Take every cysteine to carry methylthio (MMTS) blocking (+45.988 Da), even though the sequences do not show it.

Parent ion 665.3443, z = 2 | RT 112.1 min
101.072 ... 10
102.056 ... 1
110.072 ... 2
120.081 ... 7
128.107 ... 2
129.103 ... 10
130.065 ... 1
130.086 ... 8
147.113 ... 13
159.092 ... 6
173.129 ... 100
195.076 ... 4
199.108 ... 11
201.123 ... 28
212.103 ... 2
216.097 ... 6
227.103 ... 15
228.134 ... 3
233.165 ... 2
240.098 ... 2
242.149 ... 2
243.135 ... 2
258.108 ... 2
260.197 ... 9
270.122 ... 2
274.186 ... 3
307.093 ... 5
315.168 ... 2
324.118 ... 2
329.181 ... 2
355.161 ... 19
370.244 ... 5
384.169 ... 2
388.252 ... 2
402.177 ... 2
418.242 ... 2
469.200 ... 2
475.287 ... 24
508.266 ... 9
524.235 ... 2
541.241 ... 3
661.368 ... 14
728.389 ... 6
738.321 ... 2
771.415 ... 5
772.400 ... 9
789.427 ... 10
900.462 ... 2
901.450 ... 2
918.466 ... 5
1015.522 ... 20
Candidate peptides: {"SLNPEQWSQLK": "99%"}
PTMs: none; Monoisotopic mass: 1328.6725 Da; Mass error: +1.2 ppm; Backbone bonds with an ion: 9 of 10; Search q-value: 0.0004; Protein match: Activated RNA polymerase II transcriptional coactivator p15 (SUB1, P53999); Observed mass: 1328.674 Da; Order not fixed by the main ion series: S1-L2
Ion assignments: 101.07 Q immonium | 102.06 E immonium | 129.10 y1-H2O | 130.09 y1-NH3 | 147.11 y1 | 159.09 W immonium | 173.13 a2 | 199.11 PE-CO internal | 201.12 b2 | 212.10 NP internal | 216.10 SQ internal | 227.10 PE internal | 228.13 LN internal | 240.10 EQ-H2O internal | 242.15 QL internal | 258.11 EQ internal | 260.20 y2 | 315.17 b3 | 329.18 SQL internal | 355.16 PEQ internal | 370.24 y3-H2O | 384.17 QWS-H2O internal | 388.25 y3 | 402.18 QWS internal | 475.29 y4 | 508.27 y8++ | 524.24 b5-NH3 | 541.24 PEQW internal | 661.37 y5 | 771.42 y6-H2O | 772.40 y6-NH3 | 789.43 y6 | 900.46 y7-H2O | 901.45 y7-NH3 | 918.47 y7 | 1015.52 y8

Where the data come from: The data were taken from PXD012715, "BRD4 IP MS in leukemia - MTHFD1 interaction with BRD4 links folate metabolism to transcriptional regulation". Organism of origin: Homo sapiens. Sample conditions: material: nuclear extract of leukemia cells; treatment: anti-BRD4 pull-down; extract: BRD4 immunopurification, on-bead digest. Proteins were cut into peptides with trypsin. These are HCD spectra acquired on Q Exactive.